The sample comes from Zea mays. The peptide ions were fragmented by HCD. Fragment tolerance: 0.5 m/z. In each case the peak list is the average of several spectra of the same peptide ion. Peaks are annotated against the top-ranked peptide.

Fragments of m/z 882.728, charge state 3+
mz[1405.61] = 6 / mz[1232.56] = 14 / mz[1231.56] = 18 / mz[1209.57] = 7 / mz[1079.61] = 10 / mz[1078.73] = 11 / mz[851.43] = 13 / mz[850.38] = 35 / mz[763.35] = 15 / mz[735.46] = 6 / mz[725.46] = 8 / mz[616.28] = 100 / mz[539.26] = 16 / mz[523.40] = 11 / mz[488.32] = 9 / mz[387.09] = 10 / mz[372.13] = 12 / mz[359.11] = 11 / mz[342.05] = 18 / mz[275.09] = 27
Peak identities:
y2 275.09
y5 616.28
y6 763.35
y7 850.38
y9 2+ 539.26
y11 1231.56
y13 1405.61
y3-H2O 372.13
y7 M+1 851.43
y11 M+1 1232.56
Assignment: FGQVGVGNN(deam)DDHSSPGQVSFPEDQK
Match confidence: 30%
Runners-up: FGQVGVGN(deam)NDDHSSPGQVSFPEDQK (25%); FGQ(deam)VGVGNNDDHSSPGQVSFPEDQK (15%); FGQVGVGNNDDHSSPGQ(deam)VSFPEDQK (15%)
The doubt is over which residue is modified.